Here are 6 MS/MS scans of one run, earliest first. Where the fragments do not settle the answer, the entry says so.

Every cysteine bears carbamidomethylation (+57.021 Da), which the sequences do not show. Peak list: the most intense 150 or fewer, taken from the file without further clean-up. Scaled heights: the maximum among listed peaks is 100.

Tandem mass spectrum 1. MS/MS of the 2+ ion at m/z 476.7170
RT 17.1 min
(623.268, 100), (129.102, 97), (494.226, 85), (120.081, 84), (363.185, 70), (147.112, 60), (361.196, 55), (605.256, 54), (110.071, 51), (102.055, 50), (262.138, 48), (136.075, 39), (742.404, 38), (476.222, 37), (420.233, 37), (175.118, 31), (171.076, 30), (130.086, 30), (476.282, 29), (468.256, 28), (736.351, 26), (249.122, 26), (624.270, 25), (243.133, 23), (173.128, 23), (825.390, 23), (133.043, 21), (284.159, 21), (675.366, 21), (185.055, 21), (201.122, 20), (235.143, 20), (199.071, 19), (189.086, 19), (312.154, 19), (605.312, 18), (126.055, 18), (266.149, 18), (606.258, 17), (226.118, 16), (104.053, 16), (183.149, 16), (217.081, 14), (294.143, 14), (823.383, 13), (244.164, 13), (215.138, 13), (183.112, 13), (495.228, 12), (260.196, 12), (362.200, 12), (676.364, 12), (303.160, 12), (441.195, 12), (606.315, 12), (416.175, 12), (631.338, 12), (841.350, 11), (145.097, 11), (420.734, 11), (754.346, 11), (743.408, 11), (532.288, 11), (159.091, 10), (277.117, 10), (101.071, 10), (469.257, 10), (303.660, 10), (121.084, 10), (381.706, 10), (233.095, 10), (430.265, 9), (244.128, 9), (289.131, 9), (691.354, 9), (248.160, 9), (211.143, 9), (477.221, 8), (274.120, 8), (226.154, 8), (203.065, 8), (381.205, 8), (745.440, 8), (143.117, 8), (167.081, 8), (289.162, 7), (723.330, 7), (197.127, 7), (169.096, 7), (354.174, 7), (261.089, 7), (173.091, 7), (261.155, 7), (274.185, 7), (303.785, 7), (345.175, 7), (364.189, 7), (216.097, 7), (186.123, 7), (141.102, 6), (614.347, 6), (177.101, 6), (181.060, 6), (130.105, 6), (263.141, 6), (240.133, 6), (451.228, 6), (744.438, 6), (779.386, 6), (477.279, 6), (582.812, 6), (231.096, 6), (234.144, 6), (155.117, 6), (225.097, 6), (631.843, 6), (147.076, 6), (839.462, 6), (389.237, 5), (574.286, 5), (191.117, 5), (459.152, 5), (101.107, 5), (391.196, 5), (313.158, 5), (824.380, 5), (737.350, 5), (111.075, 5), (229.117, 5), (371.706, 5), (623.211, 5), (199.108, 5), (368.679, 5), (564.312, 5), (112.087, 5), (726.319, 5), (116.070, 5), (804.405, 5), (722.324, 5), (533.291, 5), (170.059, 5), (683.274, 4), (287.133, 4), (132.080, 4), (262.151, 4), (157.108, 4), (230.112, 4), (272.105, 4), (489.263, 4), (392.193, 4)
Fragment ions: 147.112 y(1)+ +K, 262.138 y(2)+ +D, 363.185 y(3)+ +T, 494.226 y(4)+ +M, 623.268 y(5)+ +E, 736.351 y(6)+ +I, 368.679 y(6)++, 823.383 y(7)+ +S, 217.081 b(2)+ +ES, 129.102 y(1)-H2O+, 130.086 y(1)-NH3+, 244.128 y(2)-H2O+, 345.175 y(3)-H2O+, 605.256 y(5)-H2O+, 199.071 b(2)-H2O+, 312.154 b(3)-H2O+, 441.195 b(4)-H2O+, 102.055 a(1)+, 189.086 a(2)+, 101.107 imm. K, 104.053 imm. M, 130.105 y(1)-H2O+ 13C, 263.141 y(2)+ 13C, 313.158 b(3)-H2O+ 13C, 364.189 y(3)+ 13C, 495.228 y(4)+ 13C, 606.258 y(5)-H2O+ 13C, 624.270 y(5)+ 13C, 737.350 y(6)+ 13C, 824.380 y(7)+ 13C
Likeliest peptide: ESIEMTDK (confidence 99%)

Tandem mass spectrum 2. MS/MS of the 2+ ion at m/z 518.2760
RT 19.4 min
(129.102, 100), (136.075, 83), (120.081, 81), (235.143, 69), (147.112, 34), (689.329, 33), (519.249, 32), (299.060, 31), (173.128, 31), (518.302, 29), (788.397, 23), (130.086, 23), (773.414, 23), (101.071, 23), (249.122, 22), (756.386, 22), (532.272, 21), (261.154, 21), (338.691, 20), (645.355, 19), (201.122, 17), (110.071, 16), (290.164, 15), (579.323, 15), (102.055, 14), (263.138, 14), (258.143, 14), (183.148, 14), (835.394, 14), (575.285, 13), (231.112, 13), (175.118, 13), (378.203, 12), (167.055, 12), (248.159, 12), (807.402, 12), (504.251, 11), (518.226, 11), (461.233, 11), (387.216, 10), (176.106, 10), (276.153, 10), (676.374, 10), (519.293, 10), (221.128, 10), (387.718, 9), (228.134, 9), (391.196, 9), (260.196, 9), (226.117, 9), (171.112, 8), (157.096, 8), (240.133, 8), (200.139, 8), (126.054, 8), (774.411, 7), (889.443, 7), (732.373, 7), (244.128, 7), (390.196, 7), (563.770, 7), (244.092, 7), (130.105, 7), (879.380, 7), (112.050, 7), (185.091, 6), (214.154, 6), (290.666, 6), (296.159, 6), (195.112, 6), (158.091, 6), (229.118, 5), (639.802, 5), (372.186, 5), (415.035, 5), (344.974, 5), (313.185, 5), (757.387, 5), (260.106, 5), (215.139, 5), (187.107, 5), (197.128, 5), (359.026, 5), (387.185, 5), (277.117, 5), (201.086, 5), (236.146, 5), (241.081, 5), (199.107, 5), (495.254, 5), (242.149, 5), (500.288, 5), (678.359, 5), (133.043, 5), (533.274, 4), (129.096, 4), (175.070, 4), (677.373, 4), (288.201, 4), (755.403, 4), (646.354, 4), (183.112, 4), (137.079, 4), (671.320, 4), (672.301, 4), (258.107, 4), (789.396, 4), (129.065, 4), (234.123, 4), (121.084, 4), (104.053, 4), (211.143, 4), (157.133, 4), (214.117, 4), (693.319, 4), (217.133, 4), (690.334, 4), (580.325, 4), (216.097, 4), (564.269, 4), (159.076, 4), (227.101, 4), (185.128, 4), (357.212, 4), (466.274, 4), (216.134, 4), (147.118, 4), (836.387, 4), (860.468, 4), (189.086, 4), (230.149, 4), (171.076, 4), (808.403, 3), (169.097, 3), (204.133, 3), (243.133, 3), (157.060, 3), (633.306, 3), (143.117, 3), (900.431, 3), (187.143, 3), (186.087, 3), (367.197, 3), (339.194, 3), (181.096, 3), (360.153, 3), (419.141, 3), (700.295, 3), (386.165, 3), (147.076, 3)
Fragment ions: 147.112 y(1)+ +K, 261.154 y(2)+ +N, 390.196 y(3)+ +E, 461.233 y(4)+ +A, 532.272 y(5)+ +A, 645.355 y(6)+ +L, 773.414 y(7)+ +Q, 263.138 b(2)+ +YV, 391.196 b(3)+ +Q, 889.443 b(8)+, 129.102 y(1)-H2O+, 130.086 y(1)-NH3+, 244.128 y(2)-NH3+, 372.186 y(3)-H2O+, 755.403 y(7)-H2O+, 756.386 y(7)-NH3+, 378.203 y(7)-H2O++, 235.143 a(2)+, 313.185 int(QLA), 386.165 int(AAEN), 101.071 imm. Q, 102.055 imm. E, 136.075 imm. Y, 130.105 y(1)-H2O+ 13C, 137.079 imm. Y 13C, 236.146 a(2)+ 13C, 533.274 y(5)+ 13C, 646.354 y(6)+ 13C, 757.387 y(7)-NH3+ 13C, 774.411 y(7)+ 13C
Likeliest peptide: YVQLAAENK (confidence 99%)

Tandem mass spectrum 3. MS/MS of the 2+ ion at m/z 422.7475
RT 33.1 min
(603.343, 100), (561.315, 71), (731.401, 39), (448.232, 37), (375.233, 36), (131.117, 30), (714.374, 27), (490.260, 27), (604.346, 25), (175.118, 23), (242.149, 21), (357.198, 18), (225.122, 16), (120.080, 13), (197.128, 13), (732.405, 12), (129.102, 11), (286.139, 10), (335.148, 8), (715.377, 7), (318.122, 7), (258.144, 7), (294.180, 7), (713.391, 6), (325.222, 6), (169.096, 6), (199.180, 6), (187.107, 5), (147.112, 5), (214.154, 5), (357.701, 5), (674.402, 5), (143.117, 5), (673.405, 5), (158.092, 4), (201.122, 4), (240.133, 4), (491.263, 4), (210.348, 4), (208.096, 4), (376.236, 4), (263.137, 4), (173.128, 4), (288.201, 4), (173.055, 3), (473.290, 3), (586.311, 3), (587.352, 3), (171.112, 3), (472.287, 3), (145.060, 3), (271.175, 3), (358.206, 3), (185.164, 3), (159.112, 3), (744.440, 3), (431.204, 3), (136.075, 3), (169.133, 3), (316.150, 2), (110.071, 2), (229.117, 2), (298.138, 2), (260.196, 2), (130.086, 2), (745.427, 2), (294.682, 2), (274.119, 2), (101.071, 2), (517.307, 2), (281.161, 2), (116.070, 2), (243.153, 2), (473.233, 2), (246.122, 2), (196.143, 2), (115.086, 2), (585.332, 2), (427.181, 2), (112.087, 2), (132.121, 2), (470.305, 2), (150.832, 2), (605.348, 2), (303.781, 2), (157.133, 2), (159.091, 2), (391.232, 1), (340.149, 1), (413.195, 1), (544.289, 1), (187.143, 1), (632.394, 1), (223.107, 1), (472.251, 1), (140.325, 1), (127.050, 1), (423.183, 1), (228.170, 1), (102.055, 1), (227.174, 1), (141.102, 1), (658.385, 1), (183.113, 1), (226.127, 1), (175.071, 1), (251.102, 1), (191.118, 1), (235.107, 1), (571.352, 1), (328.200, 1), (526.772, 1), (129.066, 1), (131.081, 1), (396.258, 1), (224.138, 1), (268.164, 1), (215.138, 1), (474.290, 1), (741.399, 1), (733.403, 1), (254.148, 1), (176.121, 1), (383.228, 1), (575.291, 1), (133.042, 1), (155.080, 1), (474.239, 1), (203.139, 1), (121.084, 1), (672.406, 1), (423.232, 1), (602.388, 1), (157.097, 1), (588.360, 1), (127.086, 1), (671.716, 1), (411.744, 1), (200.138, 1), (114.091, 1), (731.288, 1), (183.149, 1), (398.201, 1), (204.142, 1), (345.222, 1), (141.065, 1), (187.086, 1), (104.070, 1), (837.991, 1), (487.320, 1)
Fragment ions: 175.118 y(1)+ +R, 288.201 y(2)+ +L, 375.233 y(3)+ +S, 490.260 y(4)+ +D, 603.343 y(5)+ +L, 731.401 y(6)+ +Q, 242.149 b(2)+ +IQ, 158.092 y(1)-NH3+, 271.175 y(2)-NH3+, 472.251 y(4)-H2O+, 473.233 y(4)-NH3+, 585.332 y(5)-H2O+, 586.311 y(5)-NH3+, 713.391 y(6)-H2O+, 714.374 y(6)-NH3+, 357.198 y(6)-H2O++, 224.138 b(2)-H2O+, 225.122 b(2)-NH3+, 214.154 a(2)+, 173.128 int(SL-CO), 183.113 int(SL-H2O), 201.122 int(SL), 229.117 int(LD), 298.138 int(LDS-H2O), 316.150 int(LDS), 101.071 imm. Q, 112.087 imm. R-NH3, 176.121 y(1)+ 13C, 226.127 b(2)-NH3+ 13C, 243.153 b(2)+ 13C, 357.701 y(6)-H2O++ 13C, 358.206 y(6)-H2O++ 13C2, 376.236 y(3)+ 13C, 474.239 y(4)-NH3+ 13C, 491.263 y(4)+ 13C, 604.346 y(5)+ 13C, 605.348 y(5)+ 13C2, 715.377 y(6)-NH3+ 13C, 732.405 y(6)+ 13C, 733.403 y(6)+ 13C2
Likeliest peptide: IQLDSLR (confidence 98%)
Apparently also in the isolation window: DGLILCR/2 at m/z 423.73, with 173.055 b(2)+, 286.139 b(3)+, 335.148 y(2)+, 448.232 y(3)+, 561.315 y(4)+, 674.402 y(5)+

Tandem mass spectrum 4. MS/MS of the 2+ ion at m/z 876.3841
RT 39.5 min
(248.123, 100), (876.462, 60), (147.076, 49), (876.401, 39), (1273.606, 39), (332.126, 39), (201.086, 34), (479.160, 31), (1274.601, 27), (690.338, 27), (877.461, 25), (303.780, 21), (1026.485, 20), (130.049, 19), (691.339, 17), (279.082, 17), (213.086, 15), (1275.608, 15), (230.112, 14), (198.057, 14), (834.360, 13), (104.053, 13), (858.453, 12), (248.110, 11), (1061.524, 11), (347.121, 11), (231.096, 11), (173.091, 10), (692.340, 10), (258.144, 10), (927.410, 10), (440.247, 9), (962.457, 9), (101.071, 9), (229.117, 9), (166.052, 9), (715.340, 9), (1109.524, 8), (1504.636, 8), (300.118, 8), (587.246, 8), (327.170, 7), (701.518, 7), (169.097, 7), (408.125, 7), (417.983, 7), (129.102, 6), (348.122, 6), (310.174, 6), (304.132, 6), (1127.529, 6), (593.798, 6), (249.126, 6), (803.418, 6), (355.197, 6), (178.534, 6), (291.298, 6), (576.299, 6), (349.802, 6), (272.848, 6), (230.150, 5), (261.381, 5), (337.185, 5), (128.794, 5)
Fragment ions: no assignments
Likeliest peptide: no reliable match

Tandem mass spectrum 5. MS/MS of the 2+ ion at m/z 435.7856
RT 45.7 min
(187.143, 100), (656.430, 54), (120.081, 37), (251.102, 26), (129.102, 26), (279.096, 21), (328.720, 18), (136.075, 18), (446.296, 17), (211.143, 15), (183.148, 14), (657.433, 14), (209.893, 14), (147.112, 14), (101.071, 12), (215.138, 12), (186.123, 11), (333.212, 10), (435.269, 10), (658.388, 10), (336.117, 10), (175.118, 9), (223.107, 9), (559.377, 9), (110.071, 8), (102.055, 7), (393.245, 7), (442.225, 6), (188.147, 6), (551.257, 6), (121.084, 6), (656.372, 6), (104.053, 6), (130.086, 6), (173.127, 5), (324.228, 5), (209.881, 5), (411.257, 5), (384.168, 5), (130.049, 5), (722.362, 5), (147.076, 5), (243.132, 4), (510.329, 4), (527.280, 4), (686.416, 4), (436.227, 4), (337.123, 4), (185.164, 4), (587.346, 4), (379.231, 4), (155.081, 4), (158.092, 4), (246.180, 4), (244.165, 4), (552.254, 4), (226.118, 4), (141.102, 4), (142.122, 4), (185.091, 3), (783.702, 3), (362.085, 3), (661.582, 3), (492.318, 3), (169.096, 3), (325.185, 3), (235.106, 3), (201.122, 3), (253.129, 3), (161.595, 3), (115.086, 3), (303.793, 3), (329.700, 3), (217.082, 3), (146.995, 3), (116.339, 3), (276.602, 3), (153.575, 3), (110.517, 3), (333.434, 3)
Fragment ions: 147.112 y(1)+ +K, 246.180 y(2)+ +V, 333.212 y(3)+ +S, 446.296 y(4)+ +L, 559.377 y(5)+ +L, 656.430 y(6)+ +P, 328.720 y(6)++, 215.138 b(2)+ +TI, 129.102 y(1)-H2O+, 130.086 y(1)-NH3+, 187.143 a(2)+, 324.228 int(IPL), 411.257 int(PLLS), 510.329 int(PLLSV), 188.147 a(2)+ 13C, 657.433 y(6)+ 13C
Likeliest peptide: TIPLLSVK (confidence 95%)

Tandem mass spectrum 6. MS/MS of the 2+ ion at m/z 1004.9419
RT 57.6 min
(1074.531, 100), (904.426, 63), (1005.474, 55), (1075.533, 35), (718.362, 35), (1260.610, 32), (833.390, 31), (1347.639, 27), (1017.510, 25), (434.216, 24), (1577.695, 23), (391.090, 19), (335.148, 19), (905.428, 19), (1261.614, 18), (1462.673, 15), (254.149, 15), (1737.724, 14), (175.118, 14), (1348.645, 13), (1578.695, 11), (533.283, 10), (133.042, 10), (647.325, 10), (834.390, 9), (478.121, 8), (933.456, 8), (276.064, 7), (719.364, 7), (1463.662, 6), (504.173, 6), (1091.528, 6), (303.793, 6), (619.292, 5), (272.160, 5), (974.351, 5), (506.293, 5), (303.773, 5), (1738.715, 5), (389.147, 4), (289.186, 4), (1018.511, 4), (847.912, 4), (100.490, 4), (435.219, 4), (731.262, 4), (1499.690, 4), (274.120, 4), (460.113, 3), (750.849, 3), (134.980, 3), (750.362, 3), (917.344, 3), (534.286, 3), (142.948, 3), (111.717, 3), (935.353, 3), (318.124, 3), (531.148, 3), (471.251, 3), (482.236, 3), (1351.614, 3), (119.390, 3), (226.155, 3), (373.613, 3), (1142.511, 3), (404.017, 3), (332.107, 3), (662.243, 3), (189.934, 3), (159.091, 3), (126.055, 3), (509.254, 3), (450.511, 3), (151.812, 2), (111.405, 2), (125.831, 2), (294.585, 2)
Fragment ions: no assignments
Likeliest peptide: no reliable match

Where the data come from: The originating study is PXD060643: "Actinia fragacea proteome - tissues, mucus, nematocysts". Sample origin: Actinia fragacea. Proteome survey of the sea anemone Actinia fragacea, comparing the venomous nematocyst extract with four tissues (acrorhagi, tentacles, mesenteric filaments, column) and mucus secretion. Nematocysts were isolated from pooled tentacles of specimen batches, and tissues and mucus were dissected from three specimens, to catalogue toxins, antimicrobial peptides and other bioactive proteins. Sample details: extract: SDT buffer protein extract, trypsin digest. Enzyme used for proteolysis: trypsin. Fragment spectra were generated by HCD and measured on Q Exactive HF.